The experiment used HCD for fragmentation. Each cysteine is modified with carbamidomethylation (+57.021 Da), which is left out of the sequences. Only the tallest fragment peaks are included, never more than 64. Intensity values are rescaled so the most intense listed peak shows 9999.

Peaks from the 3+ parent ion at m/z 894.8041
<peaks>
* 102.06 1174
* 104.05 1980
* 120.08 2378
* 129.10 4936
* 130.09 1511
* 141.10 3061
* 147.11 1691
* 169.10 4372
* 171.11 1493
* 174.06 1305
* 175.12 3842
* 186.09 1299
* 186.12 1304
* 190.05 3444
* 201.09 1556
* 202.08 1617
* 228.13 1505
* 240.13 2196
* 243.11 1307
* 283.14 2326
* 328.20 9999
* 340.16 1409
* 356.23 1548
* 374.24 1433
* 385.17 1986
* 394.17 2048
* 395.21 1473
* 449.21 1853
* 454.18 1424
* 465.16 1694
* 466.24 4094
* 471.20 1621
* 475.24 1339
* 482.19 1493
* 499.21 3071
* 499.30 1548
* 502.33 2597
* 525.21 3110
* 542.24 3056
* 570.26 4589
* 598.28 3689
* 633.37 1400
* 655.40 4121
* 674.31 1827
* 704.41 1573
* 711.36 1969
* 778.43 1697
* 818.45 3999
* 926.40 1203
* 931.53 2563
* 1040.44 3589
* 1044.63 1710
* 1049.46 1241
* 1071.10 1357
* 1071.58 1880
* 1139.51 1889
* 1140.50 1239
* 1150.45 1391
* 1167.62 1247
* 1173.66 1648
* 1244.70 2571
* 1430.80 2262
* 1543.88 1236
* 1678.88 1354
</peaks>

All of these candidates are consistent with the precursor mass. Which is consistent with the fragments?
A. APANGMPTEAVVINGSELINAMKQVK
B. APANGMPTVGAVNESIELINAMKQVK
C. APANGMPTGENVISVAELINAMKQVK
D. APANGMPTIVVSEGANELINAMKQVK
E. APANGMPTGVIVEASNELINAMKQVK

Candidate C: APANGMPTGENVISVAELINAMKQVK.

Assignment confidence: 99%
Peak assignments:
  129.10 y1-H2O
  169.10 b2
  818.45 y7
  598.28 PTGENV internal
  1040.44 b11
  525.21 b6-NH3
  499.21 PTGEN internal
  141.10 a2
  542.24 b6
  502.33 y4
  1244.70 y11
  931.53 y8
  283.14 PAN internal
  1430.80 y13
  240.13 b3
  394.17 b5-NH3
  385.17 PTGE internal
  104.05 imm(M)
  1139.51 b12
  1044.63 y9
  147.11 y1
  1173.66 y10
  471.20 PANGM internal
  704.41 y6
  356.23 y3-H2O
  130.09 y1-NH3
  374.24 y3
  340.16 PANG internal
  633.37 y5
  1543.88 y14
  926.40 b10
  102.06 imm(E)